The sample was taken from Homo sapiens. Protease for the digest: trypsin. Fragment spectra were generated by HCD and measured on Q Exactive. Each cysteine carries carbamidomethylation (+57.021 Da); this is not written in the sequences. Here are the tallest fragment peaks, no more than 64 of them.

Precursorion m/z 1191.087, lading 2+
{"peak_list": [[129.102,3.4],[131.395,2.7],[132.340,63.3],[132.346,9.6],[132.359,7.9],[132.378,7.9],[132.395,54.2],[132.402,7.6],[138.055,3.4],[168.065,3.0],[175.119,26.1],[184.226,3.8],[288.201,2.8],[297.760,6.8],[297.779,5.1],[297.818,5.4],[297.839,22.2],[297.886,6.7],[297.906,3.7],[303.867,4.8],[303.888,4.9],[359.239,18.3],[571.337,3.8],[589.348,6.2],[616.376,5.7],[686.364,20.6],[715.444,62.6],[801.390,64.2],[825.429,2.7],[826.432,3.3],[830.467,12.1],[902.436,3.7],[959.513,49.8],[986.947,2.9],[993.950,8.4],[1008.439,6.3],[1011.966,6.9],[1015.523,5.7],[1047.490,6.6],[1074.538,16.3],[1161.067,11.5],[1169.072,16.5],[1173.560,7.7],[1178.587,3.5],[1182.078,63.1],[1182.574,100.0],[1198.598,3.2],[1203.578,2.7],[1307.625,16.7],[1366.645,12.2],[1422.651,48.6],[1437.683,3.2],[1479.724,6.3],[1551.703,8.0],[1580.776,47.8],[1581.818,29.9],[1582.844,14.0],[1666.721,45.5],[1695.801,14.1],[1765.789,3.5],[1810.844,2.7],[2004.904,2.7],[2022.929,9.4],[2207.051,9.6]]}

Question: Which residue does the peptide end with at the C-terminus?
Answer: Arginine, R.

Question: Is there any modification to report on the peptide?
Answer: No, none.

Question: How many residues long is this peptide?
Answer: Residues: 20.

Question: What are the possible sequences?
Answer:
1. LGLMRDDTIYEDEDVKEAIR, firm

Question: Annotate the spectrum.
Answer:
  175.119 y(1)
  288.201 y(2)
  359.239 y(3)
  571.337 b(5)
  616.376 y(5)
  686.364 b(6)
  715.444 y(6)
  801.390 b(7)
  830.467 y(7)
  902.436 b(8)
  959.513 y(8)
  1011.966 b(17)²⁺
  1015.523 b(9)
  1047.490 b(18)²⁺
  1074.538 y(9)
  1178.587 b(10)
  1182.078 parent-H2O²⁺
  1182.574 parent-NH3²⁺
  1203.578 y(10)
  1307.625 b(11)
  1366.645 y(11)
  1422.651 b(12)
  1479.724 y(12)
  1551.703 b(13)
  1580.776 y(13)
  1666.721 b(14)
  1695.801 y(14)
  1765.789 b(15)
  1810.844 y(15)
  2004.904 b(17)-H2O
  2022.929 b(17)
  2207.051 b(19)

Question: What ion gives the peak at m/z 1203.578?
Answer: The peak at m/z 1203.578 is y(10): the last 10 residues (EDEDVKEAIR), charge 1+.

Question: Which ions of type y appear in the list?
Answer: y1, y2, y3, y5, y6, y7, y8, y9, y10, y11, y12, y13, y14 and y15.